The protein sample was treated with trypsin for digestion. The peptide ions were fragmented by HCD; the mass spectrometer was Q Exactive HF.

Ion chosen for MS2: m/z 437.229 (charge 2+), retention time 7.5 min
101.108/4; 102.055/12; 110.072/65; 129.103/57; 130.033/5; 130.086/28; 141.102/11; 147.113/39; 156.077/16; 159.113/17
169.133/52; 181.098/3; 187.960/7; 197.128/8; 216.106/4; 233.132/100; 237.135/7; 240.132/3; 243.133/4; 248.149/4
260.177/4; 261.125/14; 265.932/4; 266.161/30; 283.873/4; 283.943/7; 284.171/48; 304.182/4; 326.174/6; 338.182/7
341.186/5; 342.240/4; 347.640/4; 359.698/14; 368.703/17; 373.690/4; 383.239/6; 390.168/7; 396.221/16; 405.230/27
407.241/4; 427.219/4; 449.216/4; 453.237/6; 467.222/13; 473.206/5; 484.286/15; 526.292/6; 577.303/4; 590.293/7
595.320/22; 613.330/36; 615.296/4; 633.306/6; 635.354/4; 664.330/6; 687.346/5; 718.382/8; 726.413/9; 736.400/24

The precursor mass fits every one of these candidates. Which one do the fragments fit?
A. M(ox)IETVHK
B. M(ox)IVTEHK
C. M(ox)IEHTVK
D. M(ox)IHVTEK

Choice A, M(ox)IETVHK.

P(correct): 0.99
Fragment matches:
m/z 101.108: imm. K
m/z 102.055: imm. E
m/z 110.072: imm. H
m/z 129.103: y1-18
m/z 130.086: y1-17
m/z 147.113: y1
m/z 197.128: b2-64
m/z 233.132: a2
m/z 237.135: internal VH
m/z 243.133: internal IE
m/z 261.125: b2
m/z 266.161: y2-18
m/z 284.171: y2
m/z 338.182: internal TVH
m/z 383.239: y3
m/z 390.168: b3
m/z 405.230: parent-64(2+)
m/z 427.219: b4-64
m/z 467.222: internal ETVH
m/z 473.206: b4-18
m/z 484.286: y4
m/z 590.293: b5
m/z 595.320: y5-18
m/z 613.330: y5
m/z 726.413: y6